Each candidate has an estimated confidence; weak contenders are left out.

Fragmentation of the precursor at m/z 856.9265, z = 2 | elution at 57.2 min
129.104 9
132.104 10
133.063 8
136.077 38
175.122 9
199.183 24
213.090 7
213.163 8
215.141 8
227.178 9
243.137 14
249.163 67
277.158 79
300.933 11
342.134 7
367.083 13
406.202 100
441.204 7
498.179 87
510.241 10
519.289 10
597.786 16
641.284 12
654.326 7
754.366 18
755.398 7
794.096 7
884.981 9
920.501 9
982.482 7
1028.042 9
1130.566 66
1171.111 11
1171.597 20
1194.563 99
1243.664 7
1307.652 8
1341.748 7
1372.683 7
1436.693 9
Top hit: YLELPDEVLMTSM[Oxidation]R
Confidence: good
Runners-up: YLELPDEVLM[Oxidation]TSMR (speculative)
Elemental formula: C74H121N17O25S2
Calculated monoisotopic mass: 1711.8161 Da
Mass error: +13.0 ppm
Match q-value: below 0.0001
Peaks accounted for (first sequence): 175.122 = y1, 510.241 = y4, 641.284 = y5, 754.366 = y6, 982.482 = y8, 1194.563 = y10, 597.786 = y10(2+), 1307.652 = y11, 654.326 = y11(2+), 1436.693 = y12, 277.158 = b2, 406.202 = b3, 519.289 = b4, 1130.566 = y10-CH4SO, 249.163 = a2, 213.090 = PD internal, 213.163 = VL internal, 215.141 = LE-CO internal, 243.137 = LE internal, 342.134 = PDE internal, 441.204 = PDEV internal, 136.077 = Imm-Y

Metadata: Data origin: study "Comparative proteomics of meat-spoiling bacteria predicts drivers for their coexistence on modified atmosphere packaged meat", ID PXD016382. Recorded for this sample: material: bacterial cells; medium: meat simulation medium; time: exponential growth phase. Digestion protease: trypsin. Acquisition details: instrument Q Exactive HF-X, fragmentation HCD.